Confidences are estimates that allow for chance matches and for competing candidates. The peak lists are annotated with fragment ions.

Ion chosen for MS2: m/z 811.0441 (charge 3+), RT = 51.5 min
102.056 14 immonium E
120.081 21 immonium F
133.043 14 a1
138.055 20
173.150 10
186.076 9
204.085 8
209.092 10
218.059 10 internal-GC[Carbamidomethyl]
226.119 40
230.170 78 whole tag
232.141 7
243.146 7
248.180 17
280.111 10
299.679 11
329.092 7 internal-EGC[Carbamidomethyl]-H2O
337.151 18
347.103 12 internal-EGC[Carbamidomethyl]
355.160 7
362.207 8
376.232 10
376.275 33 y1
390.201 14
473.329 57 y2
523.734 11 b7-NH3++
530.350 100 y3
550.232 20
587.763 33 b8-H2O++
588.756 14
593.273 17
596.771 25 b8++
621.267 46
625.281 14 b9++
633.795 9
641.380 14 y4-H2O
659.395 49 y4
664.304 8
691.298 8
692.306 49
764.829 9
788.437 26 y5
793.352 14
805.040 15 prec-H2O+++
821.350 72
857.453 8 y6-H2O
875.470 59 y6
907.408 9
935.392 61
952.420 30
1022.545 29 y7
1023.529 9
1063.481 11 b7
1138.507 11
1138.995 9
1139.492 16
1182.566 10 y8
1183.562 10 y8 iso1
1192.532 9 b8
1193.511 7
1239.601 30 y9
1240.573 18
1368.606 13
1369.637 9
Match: C[Carbamidomethyl]C[Carbamidomethyl]AAENK[TMT6plex]EGC[Carbamidomethyl]FSEEGPK[TMT6plex]
Certainty: very strong
Formula: C94[13C]8H161N25[15N]2O35S3 | Monoisotopic mass: 2430.1020 Da | Precursor error: +3.5 ppm | Matched intensity: 51% | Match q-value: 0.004 | Protein: Albumin (ALB, P49822) | Protein positions: 582-598 | Organism: Canis lupus | Residues the ladder does not order: C1-K7

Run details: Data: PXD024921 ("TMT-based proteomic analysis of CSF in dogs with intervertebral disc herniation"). This sample is of Canis lupus familiaris origin. Protease: trypsin. What were the spectra measured on? Q Exactive Plus.